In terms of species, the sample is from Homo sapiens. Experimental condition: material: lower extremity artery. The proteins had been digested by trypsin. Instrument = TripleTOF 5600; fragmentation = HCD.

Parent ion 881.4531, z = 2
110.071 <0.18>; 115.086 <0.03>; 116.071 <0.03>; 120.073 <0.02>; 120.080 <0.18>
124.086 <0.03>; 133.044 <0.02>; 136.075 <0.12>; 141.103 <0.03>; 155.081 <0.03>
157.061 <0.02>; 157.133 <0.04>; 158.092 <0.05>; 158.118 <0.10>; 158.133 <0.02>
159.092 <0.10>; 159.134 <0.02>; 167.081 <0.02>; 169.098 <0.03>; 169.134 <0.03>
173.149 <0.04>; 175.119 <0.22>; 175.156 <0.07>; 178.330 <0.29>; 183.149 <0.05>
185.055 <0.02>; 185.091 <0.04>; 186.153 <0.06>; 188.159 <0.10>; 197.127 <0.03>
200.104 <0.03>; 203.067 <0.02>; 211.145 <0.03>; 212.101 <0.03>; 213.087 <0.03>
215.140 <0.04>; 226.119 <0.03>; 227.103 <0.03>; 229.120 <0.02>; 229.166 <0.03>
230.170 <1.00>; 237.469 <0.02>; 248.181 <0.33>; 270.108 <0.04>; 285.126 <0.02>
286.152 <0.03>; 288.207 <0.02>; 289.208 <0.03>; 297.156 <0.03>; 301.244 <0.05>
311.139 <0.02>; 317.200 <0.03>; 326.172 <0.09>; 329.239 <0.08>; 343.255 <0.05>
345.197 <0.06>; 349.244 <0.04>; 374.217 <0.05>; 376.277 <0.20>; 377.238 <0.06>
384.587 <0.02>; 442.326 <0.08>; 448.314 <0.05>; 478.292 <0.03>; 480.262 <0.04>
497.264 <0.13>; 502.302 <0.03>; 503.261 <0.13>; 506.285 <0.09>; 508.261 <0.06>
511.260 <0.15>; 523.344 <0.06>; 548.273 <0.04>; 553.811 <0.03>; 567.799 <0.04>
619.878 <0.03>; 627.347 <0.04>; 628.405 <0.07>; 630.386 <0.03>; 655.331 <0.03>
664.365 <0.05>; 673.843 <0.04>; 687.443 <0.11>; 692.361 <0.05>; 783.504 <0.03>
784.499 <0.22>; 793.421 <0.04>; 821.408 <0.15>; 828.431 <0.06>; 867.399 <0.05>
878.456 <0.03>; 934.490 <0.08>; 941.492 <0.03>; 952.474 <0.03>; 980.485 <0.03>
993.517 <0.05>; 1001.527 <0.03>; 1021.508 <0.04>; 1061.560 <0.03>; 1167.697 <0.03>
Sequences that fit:
- [+229.1629]-FEWELPLDEAQR, 99%
Mods: a TMT 6/10/11-plex tag on the N-terminus
Calculated monoisotopic mass: 1760.8936 Da
Precursor error: -1.1 ppm
Share of listed intensity explained: 36%
Cleavages seen: 8 of 11
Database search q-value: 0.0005
From protein: Extended synaptotagmin-1 (ESYT1, Q9BSJ8)
Organism: Homo sapiens
Peak labels: 120.080 [imm(F)] | 158.092 [y1-NH3] | 159.092 [imm(W)] | 175.119 [y1] | 230.170 [cleaved tag] | 286.152 [y2-NH3] | 326.172 [internal-PLD] | 349.244 [a1] | 374.217 [y3] | 377.238 [b1] | 478.292 [a2] | 503.261 [y4] | 506.285 [b2] | 664.365 [a3] | 692.361 [b3] | 821.408 [b4] | 828.431 [y7] | 934.490 [b5] | 941.492 [y8]